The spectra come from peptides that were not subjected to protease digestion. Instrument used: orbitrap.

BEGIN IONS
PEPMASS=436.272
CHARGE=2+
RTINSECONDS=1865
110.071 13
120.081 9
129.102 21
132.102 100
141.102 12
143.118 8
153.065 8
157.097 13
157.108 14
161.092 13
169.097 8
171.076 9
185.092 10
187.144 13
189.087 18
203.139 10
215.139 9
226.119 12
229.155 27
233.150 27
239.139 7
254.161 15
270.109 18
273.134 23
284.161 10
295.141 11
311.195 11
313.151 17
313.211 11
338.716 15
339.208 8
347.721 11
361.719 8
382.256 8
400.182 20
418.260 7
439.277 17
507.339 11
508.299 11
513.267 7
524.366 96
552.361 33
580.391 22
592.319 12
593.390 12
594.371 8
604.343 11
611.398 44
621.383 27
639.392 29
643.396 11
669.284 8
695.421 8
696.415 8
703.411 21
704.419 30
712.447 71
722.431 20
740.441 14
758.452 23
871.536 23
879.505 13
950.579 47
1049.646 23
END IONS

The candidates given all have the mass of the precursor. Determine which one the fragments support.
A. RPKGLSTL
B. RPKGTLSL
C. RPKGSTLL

A: RPKGLSTL.

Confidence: high
Assignments:
132.102,y1
215.139,y2-H2O
233.150,y2
254.161,b2
311.195,b6-H2O^2
361.719,b7-H2O^2
382.256,b3
439.277,b4
524.366,a5
552.361,b5
611.398,a6
621.383,b6-H2O
639.392,b6
712.447,a7
722.431,b7-H2O
740.441,b7
871.536,precursor